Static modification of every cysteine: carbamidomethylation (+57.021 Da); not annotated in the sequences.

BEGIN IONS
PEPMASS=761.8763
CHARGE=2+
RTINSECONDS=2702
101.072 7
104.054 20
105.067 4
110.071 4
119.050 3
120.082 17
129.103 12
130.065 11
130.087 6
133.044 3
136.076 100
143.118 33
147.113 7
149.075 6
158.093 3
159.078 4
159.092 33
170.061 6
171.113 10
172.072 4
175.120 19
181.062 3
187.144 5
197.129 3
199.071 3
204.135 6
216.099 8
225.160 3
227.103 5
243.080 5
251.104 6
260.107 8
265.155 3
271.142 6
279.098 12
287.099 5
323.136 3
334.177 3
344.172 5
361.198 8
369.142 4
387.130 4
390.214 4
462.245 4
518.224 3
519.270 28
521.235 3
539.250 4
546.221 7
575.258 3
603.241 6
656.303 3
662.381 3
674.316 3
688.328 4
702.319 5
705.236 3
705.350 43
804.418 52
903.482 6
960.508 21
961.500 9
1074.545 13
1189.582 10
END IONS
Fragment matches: Y immonium at 136.076, y(6) at 804.418, y(5) at 705.350, W immonium at 159.092, a(2) at 143.118, y(4) at 519.270, y(8) at 960.508, y(1) at 175.120, y(9) at 1074.545, internal YD at 279.098, y(10) at 1189.582, b(2) at 171.113, y(2) at 361.198, b(5)-NH3 at 546.221, internal NGV at 271.142, y(7) at 903.482, b(6)-NH3 at 603.241, internal YD-CO at 251.104, y(2)-NH3 at 344.172, internal DNG at 287.099, b(7)-NH3 at 702.319, y(5)-NH3 at 688.328, internal GT at 159.078, y(3) at 462.245, internal NG at 172.072, y(1)-NH3 at 158.093, b(3) at 334.177
Candidate peptides:
1) GLYDNGVVWGTWR | 99%
Mods: none; Chemical formula: C71H99N19O19; Precursor error: +1.0 ppm; Cleavages seen: 11 of 12; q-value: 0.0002; Taxon: Salmo salar; Neutral mass: 1521.738 Da

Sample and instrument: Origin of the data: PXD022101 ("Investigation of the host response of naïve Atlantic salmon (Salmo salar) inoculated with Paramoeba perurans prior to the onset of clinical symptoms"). Taxonomy: Salmo salar. Sample conditions: material: blood serum. The protein sample was treated with trypsin for digestion. Mass spectrometer Q Exactive, fragmentation HCD.